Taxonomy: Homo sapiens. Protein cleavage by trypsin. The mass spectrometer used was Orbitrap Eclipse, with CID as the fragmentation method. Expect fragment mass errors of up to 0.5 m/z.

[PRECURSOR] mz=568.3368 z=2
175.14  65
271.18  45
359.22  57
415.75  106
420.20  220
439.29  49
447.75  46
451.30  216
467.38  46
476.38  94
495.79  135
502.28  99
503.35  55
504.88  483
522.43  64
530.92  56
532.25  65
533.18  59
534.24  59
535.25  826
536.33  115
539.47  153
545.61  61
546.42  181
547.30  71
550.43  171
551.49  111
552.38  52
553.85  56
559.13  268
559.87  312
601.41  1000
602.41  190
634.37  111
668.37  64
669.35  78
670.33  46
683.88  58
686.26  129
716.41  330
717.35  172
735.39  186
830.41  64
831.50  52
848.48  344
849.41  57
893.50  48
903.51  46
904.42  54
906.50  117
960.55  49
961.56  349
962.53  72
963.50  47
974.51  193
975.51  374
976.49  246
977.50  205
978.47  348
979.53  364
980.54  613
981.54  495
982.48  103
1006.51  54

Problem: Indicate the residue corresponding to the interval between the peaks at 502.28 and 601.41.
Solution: Observed 99.13, residue mass 99.07, matched to valine (V).

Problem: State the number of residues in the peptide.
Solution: 7 residues long.

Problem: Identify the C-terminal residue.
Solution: Arginine [R].

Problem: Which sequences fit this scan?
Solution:
1. (+304.21)-DDVTLLR - 99%

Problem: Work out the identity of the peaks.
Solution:
y1 175.14
y4 502.28
y5 601.41
y6 716.41
b1 420.20
b2 535.25
b3 634.37
b4 735.39
b5 848.48
b6 961.56
y2-NH3 271.18
b5-H2O 830.41
b2 iso1 536.33
y5 iso1 602.41
b5 iso1 849.41
b6 iso1 962.53

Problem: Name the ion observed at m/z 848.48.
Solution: m/z 848.48, ion b5, the first 5 residues (DDVTL), charge 1+.

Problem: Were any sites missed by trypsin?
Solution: No missed sites.